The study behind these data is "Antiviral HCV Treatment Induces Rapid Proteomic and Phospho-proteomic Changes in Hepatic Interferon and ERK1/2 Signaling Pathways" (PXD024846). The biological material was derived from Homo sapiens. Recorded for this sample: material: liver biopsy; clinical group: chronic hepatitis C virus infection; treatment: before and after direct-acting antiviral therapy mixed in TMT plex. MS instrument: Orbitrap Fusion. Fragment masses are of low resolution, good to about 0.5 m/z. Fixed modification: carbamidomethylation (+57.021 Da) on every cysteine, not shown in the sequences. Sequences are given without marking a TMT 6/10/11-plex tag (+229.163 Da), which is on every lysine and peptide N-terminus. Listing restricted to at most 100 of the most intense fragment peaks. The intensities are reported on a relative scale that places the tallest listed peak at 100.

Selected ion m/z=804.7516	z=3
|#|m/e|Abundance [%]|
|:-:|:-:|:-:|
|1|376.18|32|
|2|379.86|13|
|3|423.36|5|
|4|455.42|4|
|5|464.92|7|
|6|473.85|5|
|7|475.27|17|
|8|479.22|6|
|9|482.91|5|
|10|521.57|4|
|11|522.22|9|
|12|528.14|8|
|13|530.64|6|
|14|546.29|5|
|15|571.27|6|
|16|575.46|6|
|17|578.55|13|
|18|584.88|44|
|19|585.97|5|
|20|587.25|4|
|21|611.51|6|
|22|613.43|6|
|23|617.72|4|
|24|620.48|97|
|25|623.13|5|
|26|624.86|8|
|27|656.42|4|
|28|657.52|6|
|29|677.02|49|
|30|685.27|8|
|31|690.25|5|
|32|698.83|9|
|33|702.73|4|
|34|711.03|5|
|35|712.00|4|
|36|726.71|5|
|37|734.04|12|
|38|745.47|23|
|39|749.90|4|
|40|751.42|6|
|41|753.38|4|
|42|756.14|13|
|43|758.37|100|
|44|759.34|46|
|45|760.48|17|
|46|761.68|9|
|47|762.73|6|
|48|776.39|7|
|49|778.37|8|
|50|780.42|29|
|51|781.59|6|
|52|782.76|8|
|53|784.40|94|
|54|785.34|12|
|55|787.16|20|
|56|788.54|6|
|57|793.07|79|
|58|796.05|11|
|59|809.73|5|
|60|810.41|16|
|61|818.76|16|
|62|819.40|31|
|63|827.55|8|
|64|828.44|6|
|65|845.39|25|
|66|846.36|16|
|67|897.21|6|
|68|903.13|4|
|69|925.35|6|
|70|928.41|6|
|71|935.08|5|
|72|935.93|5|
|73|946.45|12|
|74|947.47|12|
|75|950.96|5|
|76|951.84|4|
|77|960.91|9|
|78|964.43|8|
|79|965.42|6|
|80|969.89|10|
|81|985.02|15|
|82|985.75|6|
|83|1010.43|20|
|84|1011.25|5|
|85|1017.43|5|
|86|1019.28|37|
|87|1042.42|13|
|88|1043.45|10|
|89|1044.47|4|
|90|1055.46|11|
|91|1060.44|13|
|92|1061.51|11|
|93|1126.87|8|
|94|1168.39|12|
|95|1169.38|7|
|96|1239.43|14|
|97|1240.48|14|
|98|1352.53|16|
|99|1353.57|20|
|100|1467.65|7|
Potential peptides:
- SNS(+79.97)LSEQLAINTSPDAVK: 45%
- S(+79.97)NSLSEQLAINTSPDAVK: 35%
- SNSLS(+79.97)EQLAINTSPDAVK: 15%
Positional isomers that this scan does not fully resolve.
Protein match: FK506-binding protein 15 (FKBP15, Q5T1M5)
Position in protein: 344-361
Precursor neutral mass: 2411.233 Da
Fragment annotation, assuming the first: 758.37: y5+, 620.48: b9++, 784.40: b12++, 677.02: b10++, 759.34: y5+ 13C, 584.88: b8++, 1019.28: b17++, 376.18: y1+, 845.39: y6+, 475.27: y2+, 1352.53: b10+, 818.76: b13-H2O++, 846.36: y6+ 13C, 1239.43: b9+, 1060.44: y8+, 1042.42: y8-H2O+, 379.86: y5++, 734.04: b11++, 946.45: y7+, 1168.39: b8+, 1061.51: y8+ 13C, 1055.46: b7+, 969.89: b17-H3PO4++ or b16++, 827.55: b14-H3PO4++, 685.27: b11-H3PO4++, 1169.38: b8+ 13C, 928.41: y7-H2O+, 571.27: b9-H3PO4++, 546.29: y3+, 587.25: y9++